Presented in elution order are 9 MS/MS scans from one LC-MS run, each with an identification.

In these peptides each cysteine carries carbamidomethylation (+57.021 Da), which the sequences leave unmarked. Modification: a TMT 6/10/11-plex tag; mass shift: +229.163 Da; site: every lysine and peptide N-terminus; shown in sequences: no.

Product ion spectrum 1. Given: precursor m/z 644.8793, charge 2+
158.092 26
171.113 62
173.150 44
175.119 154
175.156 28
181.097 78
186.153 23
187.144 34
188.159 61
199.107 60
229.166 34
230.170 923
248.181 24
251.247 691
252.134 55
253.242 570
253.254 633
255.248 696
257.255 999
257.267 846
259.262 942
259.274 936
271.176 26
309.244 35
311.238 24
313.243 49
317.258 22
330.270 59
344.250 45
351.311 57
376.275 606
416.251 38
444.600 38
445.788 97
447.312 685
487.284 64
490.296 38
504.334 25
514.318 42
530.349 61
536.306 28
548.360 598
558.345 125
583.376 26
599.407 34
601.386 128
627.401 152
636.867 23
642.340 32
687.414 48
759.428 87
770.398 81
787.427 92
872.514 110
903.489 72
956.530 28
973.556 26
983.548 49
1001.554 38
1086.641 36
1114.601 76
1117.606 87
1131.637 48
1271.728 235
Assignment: RSEGQLTLR - 90%
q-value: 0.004
Fragment ions:
175.12 y1
687.41 y6
903.49 y8
787.43 b5
1001.55 b7
158.09 y1-NH3
271.18 y2-NH3
642.34 b4-NH3
770.40 b5-NH3
983.55 b7-H2O
759.43 a5
973.56 a7
230.17 tag ion

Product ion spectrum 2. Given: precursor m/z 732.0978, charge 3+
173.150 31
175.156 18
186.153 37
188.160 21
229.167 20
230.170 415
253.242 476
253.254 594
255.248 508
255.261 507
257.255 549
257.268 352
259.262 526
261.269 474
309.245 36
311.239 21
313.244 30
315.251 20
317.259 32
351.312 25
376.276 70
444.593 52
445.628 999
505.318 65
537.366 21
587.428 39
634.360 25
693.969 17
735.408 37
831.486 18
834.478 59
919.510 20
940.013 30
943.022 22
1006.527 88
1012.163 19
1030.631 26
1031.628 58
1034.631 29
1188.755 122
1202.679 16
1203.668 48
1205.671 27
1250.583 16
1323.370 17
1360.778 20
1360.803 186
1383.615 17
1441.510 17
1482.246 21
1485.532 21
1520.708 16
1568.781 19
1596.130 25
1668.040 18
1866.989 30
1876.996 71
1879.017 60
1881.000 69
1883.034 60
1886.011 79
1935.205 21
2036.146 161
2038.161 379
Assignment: KKEDGDVTEEK - 90%
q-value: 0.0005
Fragment ions:
376.28 y1
505.32 y2
634.36 y3
735.41 y4
834.48 y5
1006.53 y7
1250.58 y9
587.43 b1
537.37 b3^2
1188.76 b4
1360.80 b6
230.17 tag ion

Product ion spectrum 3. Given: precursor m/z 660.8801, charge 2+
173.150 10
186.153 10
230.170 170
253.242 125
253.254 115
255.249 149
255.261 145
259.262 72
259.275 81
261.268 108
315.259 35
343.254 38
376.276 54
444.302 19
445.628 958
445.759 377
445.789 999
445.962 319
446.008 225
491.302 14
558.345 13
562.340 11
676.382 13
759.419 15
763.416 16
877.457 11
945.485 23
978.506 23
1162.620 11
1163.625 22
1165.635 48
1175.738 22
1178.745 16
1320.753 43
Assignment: LTNSNADK - 90%
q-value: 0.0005
Fragment ions:
376.28 y1
491.30 y2
562.34 y3
676.38 y4
763.42 y5
877.46 y6
978.51 y7
343.25 b1
444.30 b2
558.35 b3
759.42 b5
945.49 b7
315.26 a1
1320.75 parent
230.17 tag ion

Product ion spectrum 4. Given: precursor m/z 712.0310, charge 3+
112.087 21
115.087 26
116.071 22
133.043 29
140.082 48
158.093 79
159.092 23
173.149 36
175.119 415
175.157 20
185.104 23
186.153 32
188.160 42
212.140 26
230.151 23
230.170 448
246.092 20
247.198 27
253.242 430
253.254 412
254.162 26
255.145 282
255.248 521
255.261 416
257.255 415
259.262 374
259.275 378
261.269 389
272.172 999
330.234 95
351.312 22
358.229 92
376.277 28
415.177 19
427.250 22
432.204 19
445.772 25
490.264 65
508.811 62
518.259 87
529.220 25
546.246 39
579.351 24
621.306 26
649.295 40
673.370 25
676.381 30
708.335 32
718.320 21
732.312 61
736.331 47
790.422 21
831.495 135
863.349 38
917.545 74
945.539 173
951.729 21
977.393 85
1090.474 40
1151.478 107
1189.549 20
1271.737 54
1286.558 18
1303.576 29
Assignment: KEDNVINMGENCPR - 99%
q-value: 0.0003
Fragment ions:
175.12 y1
272.17 y2
432.20 y3
546.25 y4
732.31 y6
863.35 y7
977.39 y8
1090.47 y9
1189.55 y10
1303.58 y11
831.50 b3
945.54 b4
579.35 b6^2
1271.74 b7
158.09 y1-NH3
254.16 y2-H2O
255.15 y2-NH3
415.18 y3-NH3
529.22 y4-NH3
1286.56 y11-NH3
917.55 a4
112.09 Imm-R-NH3
133.04 Imm-C(cam)
230.17 tag ion

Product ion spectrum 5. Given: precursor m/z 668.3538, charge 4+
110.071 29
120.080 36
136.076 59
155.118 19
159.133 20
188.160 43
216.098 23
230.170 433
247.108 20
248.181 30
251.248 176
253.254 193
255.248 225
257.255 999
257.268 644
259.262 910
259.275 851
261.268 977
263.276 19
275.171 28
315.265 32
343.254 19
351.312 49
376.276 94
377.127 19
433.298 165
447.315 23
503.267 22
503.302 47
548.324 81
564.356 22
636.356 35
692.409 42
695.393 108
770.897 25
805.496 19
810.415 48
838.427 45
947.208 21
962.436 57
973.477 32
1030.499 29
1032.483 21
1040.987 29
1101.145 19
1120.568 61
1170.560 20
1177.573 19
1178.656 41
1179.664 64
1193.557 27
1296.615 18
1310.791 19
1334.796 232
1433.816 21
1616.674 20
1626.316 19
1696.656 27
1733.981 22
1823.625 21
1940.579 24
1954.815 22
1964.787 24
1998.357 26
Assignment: KEECDKYGYDFDGK - 90%
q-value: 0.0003
Fragment ions:
376.28 y1
433.30 y2
548.32 y3
695.39 y4
810.42 y5
973.48 y6
1030.50 y7
1193.56 y8
503.27 b4^2
1120.57 b5
120.08 Imm-F
136.08 Imm-Y
230.17 tag ion

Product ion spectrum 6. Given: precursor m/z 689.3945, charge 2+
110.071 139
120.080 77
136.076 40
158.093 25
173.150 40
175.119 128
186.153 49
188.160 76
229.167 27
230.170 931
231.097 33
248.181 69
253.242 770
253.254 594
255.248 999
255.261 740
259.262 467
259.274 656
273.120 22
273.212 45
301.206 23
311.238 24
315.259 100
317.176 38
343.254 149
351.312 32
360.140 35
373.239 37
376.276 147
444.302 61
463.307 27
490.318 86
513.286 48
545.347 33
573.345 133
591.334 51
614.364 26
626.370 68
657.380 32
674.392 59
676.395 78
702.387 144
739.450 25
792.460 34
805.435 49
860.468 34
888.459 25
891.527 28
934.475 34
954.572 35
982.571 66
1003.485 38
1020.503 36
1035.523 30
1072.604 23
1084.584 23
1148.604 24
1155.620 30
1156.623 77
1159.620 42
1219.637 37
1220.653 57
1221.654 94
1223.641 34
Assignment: LTEEWNK - 90%
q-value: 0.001
Fragment ions:
376.28 y1
490.32 y2
676.40 y3
805.44 y4
934.48 y5
1035.52 y6
343.25 b1
444.30 b2
573.35 b3
702.39 b4
888.46 b5
315.26 a1
545.35 a3
674.39 a4
860.47 a5
230.17 tag ion

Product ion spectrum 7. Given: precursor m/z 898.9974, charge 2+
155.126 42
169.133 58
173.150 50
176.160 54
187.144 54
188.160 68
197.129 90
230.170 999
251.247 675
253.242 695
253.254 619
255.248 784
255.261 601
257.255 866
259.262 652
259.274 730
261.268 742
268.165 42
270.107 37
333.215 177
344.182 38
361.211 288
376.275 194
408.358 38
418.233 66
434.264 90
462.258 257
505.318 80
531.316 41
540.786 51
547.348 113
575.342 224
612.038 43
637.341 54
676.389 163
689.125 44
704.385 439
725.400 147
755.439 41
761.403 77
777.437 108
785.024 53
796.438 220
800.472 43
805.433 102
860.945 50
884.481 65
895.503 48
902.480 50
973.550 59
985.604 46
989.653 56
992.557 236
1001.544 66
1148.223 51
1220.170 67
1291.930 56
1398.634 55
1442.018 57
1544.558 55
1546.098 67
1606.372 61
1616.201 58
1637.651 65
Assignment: MTLETPVAGYEK - 99%
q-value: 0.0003
Fragment ions:
376.28 y1
505.32 y2
725.40 y4
796.44 y5
895.50 y6
992.56 y7
361.21 b1
462.26 b2
575.34 b3
704.39 b4
805.43 b5
902.48 b6
1001.54 b7
884.48 b6-H2O
333.22 a1
434.26 a2
547.35 a3
676.39 a4
777.44 a5
268.17 PVA internal
344.18 TLE internal
230.17 tag ion

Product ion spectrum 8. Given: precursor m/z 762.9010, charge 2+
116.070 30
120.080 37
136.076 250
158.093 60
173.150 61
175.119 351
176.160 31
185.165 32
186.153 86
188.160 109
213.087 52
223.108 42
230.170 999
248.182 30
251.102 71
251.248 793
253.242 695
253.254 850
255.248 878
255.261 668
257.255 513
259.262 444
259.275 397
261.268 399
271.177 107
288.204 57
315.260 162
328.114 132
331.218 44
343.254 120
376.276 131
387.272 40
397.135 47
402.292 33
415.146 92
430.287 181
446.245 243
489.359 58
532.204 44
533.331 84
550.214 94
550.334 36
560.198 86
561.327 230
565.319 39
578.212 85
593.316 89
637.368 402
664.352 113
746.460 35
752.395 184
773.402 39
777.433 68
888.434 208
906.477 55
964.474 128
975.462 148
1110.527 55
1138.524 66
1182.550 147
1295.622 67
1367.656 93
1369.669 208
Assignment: LSMPDDSYVLR - 99%
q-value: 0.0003
Fragment ions:
175.12 y1
288.20 y2
387.27 y3
550.33 y4
637.37 y5
752.40 y6
964.47 y8
1182.55 y10
343.25 b1
430.29 b2
561.33 b3
773.40 b5
888.43 b6
975.46 b7
1138.52 b8
158.09 y1-NH3
271.18 y2-NH3
315.26 a1
402.29 a2
533.33 a3
1110.53 a8
328.11 PDD internal
415.15 PDDS internal
578.21 PDDSY internal
136.08 Imm-Y
230.17 tag ion

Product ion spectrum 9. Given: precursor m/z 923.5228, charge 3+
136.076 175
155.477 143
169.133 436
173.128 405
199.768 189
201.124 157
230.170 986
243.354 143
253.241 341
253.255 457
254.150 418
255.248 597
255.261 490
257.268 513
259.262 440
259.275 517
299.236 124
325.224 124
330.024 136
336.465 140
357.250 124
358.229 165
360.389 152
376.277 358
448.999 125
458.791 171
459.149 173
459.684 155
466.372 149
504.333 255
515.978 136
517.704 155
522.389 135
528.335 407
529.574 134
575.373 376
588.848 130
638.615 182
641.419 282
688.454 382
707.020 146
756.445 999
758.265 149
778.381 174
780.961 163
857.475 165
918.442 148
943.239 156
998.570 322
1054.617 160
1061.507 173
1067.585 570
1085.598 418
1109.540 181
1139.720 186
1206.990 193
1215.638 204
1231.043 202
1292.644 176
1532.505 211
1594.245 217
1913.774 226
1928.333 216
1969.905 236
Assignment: QLGIDLESVPVGVVDNSELAQK - 90%
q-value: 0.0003
Fragment ions:
376.28 y1
504.33 y2
575.37 y3
688.45 y4
358.23 b1
528.34 b3
641.42 b4
756.45 b5
998.57 b7
1085.60 b8
1215.64 y9-NH3
1067.59 b8-H2O
254.15 PVG internal
230.17 tag ion

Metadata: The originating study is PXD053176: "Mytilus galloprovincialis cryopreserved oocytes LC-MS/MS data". In terms of species, the sample is from Mytilus galloprovincialis. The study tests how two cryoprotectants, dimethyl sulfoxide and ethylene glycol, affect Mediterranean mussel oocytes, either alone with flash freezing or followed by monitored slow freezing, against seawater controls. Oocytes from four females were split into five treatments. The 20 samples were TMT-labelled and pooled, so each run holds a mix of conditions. Conditions of this sample: material: oocytes; multiplexed conditions: seawater control, DMSO 1.5 M, ethylene glycol 1.5 M, each cryoprotectant with flash freezing or monitored slow freezing; fraction: 4. The protease used was trypsin. The peptides were measured on LTQ Orbitrap Elite.